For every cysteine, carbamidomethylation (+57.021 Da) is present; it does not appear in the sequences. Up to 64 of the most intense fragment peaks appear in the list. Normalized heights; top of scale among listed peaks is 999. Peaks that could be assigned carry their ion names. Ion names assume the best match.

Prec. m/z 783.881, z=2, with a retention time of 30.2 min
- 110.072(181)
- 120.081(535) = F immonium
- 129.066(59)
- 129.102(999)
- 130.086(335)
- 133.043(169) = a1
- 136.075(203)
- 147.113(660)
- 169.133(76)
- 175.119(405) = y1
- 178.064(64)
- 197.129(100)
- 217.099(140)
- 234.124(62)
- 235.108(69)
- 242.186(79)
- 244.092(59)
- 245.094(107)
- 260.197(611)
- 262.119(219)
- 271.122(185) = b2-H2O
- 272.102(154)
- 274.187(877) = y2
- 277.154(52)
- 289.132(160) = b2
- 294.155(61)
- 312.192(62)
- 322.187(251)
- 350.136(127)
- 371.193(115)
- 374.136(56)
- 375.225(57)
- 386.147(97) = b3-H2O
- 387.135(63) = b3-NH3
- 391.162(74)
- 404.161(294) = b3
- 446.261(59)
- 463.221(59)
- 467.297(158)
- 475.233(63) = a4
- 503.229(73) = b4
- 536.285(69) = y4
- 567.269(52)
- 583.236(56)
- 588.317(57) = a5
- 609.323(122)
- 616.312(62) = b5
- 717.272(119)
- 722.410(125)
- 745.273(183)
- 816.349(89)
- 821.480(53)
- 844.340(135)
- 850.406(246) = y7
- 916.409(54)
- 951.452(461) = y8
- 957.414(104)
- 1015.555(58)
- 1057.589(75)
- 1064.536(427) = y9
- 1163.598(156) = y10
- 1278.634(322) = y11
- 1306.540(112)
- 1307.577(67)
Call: CKDVLTGQEFDVR
ID confidence: 0.99
Calculated mass: 1565.7508 Da; Explained intensity: 41%; Observed mass: 1565.747 Da; Residues the ladder does not order: C1-K2, G7-E9, F10-D11

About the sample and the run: Sample: Homo sapiens. Sample details: strain: RT-112; material: cultured cells; genotype: empty vector control; health: urothelial carcinoma; medium: DMEM GlutaMAX with 10% fetal calf serum. The sample was digested using trypsin. Spectra from Q Exactive, fragmentation method HCD.